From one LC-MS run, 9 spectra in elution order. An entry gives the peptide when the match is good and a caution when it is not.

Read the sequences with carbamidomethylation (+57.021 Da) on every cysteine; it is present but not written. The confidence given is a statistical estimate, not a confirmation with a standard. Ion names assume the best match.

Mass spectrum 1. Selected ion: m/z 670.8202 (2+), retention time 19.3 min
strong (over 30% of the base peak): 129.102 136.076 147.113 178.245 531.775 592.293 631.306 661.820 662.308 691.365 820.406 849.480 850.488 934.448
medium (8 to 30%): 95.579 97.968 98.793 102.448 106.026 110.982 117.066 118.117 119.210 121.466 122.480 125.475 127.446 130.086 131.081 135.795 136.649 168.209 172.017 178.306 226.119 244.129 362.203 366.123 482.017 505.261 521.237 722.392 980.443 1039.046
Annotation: 147.113 is y1, 362.203 is y4, 505.261 is y5, 592.293 is y6, 691.365 is y7, 820.406 is y8, 934.448 is y9, 531.775 is y10(2+), 521.237 is b4, 129.102 is y1-H2O, 130.086 is y1-NH3, 661.820 is precursor-H2O(2+), 662.308 is precursor-NH3(2+), 244.129 is int. DK, 136.076 is Imm-Y
Interpretation: YDKNEVSE[Methyl]GSAK - 90%

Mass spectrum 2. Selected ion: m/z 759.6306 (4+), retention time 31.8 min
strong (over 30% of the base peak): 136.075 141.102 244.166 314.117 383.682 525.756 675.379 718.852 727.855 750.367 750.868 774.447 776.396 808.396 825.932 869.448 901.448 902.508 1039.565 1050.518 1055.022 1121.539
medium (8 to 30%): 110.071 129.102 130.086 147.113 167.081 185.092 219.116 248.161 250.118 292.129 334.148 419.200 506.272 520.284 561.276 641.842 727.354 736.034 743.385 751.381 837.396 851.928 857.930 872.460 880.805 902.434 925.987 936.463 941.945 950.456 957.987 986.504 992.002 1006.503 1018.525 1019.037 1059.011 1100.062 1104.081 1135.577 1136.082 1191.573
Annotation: no assignments
Interpretation: no peptide assigned

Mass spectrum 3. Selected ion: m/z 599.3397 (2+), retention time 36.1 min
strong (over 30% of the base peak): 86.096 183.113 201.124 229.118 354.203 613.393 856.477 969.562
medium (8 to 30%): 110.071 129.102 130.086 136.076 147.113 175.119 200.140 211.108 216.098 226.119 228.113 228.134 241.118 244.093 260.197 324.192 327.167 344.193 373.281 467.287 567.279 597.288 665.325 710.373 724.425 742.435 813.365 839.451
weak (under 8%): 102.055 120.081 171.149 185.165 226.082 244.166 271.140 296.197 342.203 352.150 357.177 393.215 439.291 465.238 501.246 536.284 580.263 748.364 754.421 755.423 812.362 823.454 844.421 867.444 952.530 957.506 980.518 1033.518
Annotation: 147.113 is y1, 260.197 is y2, 373.281 is y3, 613.393 is y5, 742.435 is y6, 856.477 is y7, 969.562 is y8, 229.118 is b2, 342.203 is b3, 129.102 is y1-H2O, 130.086 is y1-NH3, 724.425 is y6-H2O, 839.451 is y7-NH3, 952.530 is y8-NH3, 211.108 is b2-H2O, 324.192 is b3-H2O, 567.279 is b5-H2O, 102.055 is a1, 201.124 is a2, 200.140 is int. IN-CO, 216.098 is int. NE-CO, 226.082 is int. NE-H2O, 228.134 is int. IN, 241.118 is int. PE[Methyl], 244.093 is int. NE, 354.203 is int. PE[Methyl]L, 357.177 is int. INE, 467.287 is int. PE[Methyl]LI, 86.096 is Imm-L/I
Interpretation: EVINEPE[Methyl]LIK - 90%

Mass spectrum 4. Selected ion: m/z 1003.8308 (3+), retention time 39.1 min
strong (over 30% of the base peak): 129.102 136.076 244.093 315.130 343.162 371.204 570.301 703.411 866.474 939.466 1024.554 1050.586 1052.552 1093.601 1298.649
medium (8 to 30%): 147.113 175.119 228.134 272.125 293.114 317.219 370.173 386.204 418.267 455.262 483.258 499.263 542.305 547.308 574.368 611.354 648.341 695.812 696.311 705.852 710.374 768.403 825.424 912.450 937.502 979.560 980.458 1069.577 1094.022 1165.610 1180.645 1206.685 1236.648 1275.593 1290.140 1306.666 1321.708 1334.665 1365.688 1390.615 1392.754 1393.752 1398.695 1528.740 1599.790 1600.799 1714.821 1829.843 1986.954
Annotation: 175.119 is y1, 574.368 is y5, 703.411 is y6, 866.474 is y7, 979.560 is y8, 1093.601 is y9, 547.308 is y9(2+), 1206.685 is y10, 1321.708 is y11, 1392.754 is y12, 1298.649 is y23(2+), 272.125 is b3, 343.162 is b4, 1290.140 is y23-NH3(2+), 244.093 is int. DGA, 315.130 is int. DGAA, 370.173 is int. PTGN, 386.204 is int. TGNI, 483.258 is int. PTGNI, 611.354 is int. PTGNIK, 136.076 is Imm-Y, 1393.752 is y12+i
Interpretation: VDGAAPTGNIKN[Deamidated]DAYEADINLYETGLKR - 45%; VDGAAPTGN[Deamidated]IKNDAYEADINLYETGLKR - 35%; something else - 20%
Too few site-determining ions to place the modification firmly.

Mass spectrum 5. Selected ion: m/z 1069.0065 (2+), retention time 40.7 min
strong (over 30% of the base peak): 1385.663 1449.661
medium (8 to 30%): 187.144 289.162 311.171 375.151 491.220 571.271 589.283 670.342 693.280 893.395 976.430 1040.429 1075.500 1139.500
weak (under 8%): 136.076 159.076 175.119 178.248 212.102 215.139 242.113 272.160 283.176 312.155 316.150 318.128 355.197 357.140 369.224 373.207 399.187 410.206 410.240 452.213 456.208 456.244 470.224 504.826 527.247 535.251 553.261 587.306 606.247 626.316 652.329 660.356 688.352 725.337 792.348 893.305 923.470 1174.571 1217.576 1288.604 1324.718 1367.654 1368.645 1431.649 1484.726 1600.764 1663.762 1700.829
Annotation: 175.119 is y1, 289.162 is y2, 491.220 is y4, 606.247 is y5, 693.280 is y6, 792.348 is y7, 893.395 is y8, 1040.429 is y9, 1139.500 is y10, 1449.661 is y13, 725.337 is y13(2+), 1663.762 is y15, 215.139 is b2, 272.160 is b3, 373.207 is b4, 589.283 is b6, 688.352 is b7, 976.430 is y9-CH4SO, 1075.500 is y10-CH4SO, 1174.571 is y11-CH4SO, 1288.604 is y12-CH4SO, 1385.663 is y13-CH4SO, 1431.649 is y13-H2O, 1484.726 is y14-CH4SO, 355.197 is b4-H2O, 456.244 is b5-H2O, 571.271 is b6-H2O, 670.342 is b7-H2O, 187.144 is a2, 660.356 is a7, 159.076 is int. GT, 212.102 is int. PN, 311.171 is int. VPN, 312.155 is int. DVP, 316.150 is int. TDV, 318.128 is int. TTD, 375.151 is int. GTTD, 410.240 is int. VPNV
Interpretation: TLGTTDVPNVVM[Oxidation]TVSDSDNR - 99%

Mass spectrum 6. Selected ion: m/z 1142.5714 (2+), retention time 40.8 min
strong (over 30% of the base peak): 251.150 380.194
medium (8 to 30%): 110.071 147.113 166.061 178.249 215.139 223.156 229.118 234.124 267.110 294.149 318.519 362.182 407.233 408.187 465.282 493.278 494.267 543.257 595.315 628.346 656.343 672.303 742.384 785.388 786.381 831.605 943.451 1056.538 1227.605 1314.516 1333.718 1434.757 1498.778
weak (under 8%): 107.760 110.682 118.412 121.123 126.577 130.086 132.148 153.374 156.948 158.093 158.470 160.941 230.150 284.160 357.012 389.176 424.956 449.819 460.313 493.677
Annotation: 147.113 is y1, 294.149 is y2, 407.233 is y3, 494.267 is y4, 595.315 is y5, 742.384 is y6, 1227.605 is y11, 1498.778 is y14, 251.150 is b2, 380.194 is b3, 493.278 is b4, 656.343 is b5, 785.388 is b6, 943.451 is b8, 1056.538 is b9, 130.086 is y1-NH3, 230.150 is y2-CH4SO, 1333.718 is y13-CH4SO, 1434.757 is y14-CH4SO, 362.182 is b3-H2O, 223.156 is a2, 465.282 is a4, 628.346 is a5, 267.110 is int. HE, 543.257 is int. HELY, 110.071 is Imm-H
Interpretation: LHELYETGIVNSANFTSLM[Oxidation]K selected as M+1 - 99%

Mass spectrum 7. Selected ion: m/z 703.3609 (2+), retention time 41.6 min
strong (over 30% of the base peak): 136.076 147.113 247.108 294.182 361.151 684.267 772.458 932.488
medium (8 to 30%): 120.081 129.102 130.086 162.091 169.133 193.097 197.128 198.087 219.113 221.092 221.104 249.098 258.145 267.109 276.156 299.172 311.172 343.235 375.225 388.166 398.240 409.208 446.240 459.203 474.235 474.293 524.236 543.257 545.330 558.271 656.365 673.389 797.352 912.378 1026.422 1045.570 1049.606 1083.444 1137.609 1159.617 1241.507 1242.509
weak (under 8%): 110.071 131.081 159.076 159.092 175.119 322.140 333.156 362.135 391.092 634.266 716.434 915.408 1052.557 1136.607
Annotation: 147.113 is y1, 276.156 is y2, 375.225 is y3, 474.293 is y4, 545.330 is y5, 673.389 is y6, 772.458 is y7, 932.488 is y8, 1045.570 is y9, 1159.617 is y10, 247.108 is b2, 361.151 is b3, 474.235 is b4, 634.266 is b5, 129.102 is y1-H2O, 130.086 is y1-NH3, 258.145 is y2-H2O, 656.365 is y6-NH3, 915.408 is b8-NH3, 162.091 is a1, 219.113 is a2, 333.156 is a3, 446.240 is a4, 299.172 is int. VQA, 388.166 is int. NLC, 398.240 is int. VQAV, 459.203 is int. CVQA, 136.076 is Imm-Y
Interpretation: [Delta:H(2)C(2)]-YGNLCVQAVVEK - 85%; something else - 15%

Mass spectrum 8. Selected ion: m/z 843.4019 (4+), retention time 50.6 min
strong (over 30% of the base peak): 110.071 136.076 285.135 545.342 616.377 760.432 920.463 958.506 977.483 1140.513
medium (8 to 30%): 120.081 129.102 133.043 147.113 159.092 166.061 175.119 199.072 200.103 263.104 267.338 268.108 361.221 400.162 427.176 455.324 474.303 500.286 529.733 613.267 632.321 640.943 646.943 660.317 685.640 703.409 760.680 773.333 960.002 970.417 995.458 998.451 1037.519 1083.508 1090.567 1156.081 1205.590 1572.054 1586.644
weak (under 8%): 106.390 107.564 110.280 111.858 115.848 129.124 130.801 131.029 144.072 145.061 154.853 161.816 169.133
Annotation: 175.119 is y1, 361.221 is y3, 474.303 is y4, 545.342 is y5, 616.377 is y6, 703.409 is y7, 760.432 is y8, 920.463 is y9, 977.483 is y10, 1090.567 is y11, 1205.590 is y12, 285.135 is b2, 400.162 is b3, 660.317 is b5, 613.267 is b15(3+), 646.943 is b16(3+), 1140.513 is b19(2+), 760.680 is b19(3+), 632.321 is a5, 145.061 is int. GS, 263.104 is int. DF, 110.071 is Imm-H, 120.081 is Imm-F, 133.043 is Imm-C(cam), 159.092 is Imm-W
Interpretation: FHDFLMEHLDWDGHGTLLDIGCGSAALSVR selected as M+1 - 99%

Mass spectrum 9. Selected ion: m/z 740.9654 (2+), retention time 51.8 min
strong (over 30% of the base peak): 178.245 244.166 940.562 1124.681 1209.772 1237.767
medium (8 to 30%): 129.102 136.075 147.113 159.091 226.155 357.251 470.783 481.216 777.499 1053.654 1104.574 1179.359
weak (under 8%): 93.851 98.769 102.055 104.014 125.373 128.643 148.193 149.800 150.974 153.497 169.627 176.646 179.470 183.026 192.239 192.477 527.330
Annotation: 147.113 is y1, 244.166 is y2, 357.251 is y3, 777.499 is b7, 940.562 is b8, 470.783 is b8(2+), 1053.654 is b9, 527.330 is b9(2+), 1124.681 is b10, 1237.767 is b11, 129.102 is y1-H2O, 226.155 is y2-H2O, 1209.772 is a11, 136.075 is Imm-Y
Interpretation: [Delta:H(2)C(2)]-RLIPTGLYIALPK - 45%; something else - 55%

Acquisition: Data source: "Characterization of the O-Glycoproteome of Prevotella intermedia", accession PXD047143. Species of origin: Prevotella intermedia ATCC 25611 = DSM 20706. Prevotella intermedia was fractionated into membrane, soluble, detergent-extracted inner membrane and outer membrane vesicle samples to characterise its O-glycoproteome. Some membrane and vesicle samples were partially deglycosylated with trifluoromethanesulfonic acid. Proteins were separated by SDS-PAGE into 12 gel segments, digested and analysed by LC-MS/MS. Recorded for this sample: strain: ATCC 25611. Cleaved with trypsin. Note that the instrument was Orbitrap Fusion Lumos.